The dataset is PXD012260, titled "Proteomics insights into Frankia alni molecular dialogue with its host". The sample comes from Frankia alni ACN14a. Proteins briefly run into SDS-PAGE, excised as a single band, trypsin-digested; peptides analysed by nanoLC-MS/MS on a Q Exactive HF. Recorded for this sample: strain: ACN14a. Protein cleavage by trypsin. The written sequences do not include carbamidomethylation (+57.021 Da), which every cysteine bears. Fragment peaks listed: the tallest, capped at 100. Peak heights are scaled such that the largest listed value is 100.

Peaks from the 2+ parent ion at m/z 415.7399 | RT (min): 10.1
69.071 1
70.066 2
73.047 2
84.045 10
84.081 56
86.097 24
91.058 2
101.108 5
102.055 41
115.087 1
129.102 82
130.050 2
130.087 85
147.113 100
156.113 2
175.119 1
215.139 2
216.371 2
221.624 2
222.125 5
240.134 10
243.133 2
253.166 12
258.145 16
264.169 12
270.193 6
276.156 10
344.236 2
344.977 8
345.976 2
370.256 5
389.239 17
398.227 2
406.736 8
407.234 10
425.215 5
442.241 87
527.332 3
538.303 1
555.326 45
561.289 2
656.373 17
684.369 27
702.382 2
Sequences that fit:
- IRGDLEK: probable, 95%
Molecular formula: C35H63N11O12; Precursor error: -0.6 ppm; Order not shown by the fragments: I1-R2, G3-D4
Ion assignments: 147.113 (y1), 276.156 (y2), 389.239 (y3), 561.289 (y5), 270.193 (b2), 442.241 (b4), 221.624 (b4 2+), 555.326 (b5), 684.369 (b6), 129.102 (y1-H2O), 130.087 (y1-NH3), 258.145 (y2-H2O), 253.166 (b2-NH3), 425.215 (b4-NH3), 538.303 (b5-NH3), 527.332 (a5), 656.373 (a6), 406.736 (prec-H2O 2+), 215.139 (internal LE-CO), 243.133 (internal LE), 84.045 (imm(E-H2O)), 84.081 (imm(K-NH3)), 86.097 (imm(L/I)), 101.108 (imm(K)), 102.055 (imm(E))